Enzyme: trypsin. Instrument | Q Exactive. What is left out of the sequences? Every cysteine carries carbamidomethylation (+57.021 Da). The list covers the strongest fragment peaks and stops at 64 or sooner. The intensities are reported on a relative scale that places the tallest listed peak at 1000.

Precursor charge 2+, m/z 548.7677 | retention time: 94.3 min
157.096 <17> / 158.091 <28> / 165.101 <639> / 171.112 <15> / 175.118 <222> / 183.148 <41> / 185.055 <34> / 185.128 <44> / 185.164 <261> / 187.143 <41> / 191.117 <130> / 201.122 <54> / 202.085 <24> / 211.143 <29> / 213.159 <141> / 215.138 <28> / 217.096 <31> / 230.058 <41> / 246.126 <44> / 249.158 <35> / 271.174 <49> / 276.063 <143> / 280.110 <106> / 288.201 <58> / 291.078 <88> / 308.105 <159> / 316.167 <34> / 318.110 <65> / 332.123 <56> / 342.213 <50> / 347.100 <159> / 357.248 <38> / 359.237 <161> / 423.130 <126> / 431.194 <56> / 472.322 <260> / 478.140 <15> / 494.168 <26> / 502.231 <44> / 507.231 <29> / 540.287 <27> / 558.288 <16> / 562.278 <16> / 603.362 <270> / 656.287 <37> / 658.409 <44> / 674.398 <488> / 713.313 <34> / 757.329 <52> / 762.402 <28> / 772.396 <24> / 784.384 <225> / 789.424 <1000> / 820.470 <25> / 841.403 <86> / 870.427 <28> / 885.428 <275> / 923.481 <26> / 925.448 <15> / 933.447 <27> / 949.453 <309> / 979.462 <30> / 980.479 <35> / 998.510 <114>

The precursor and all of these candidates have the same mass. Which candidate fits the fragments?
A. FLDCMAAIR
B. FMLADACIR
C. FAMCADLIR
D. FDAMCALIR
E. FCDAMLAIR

Candidate E: FCDAMLAIR.

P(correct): 99%
Peak annotations: {"y1": 175.118, "y2": 288.201, "y3": 359.237, "y4": 472.322, "y5": 603.362, "y6": 674.398, "y7": 789.424, "y8": 949.453, "b2": 308.105, "b3": 423.130, "b4": 494.168, "y1-NH3": 158.091, "y2-NH3": 271.174, "y3-NH3": 342.213, "y7-NH3": 772.396, "a2": 280.110, "internal LA": 185.128, "internal CD": 276.063, "internal AML": 316.167, "internal DAM": 318.110, "internal CDA": 347.100, "internal DAML": 431.194, "internal CDAM": 478.140}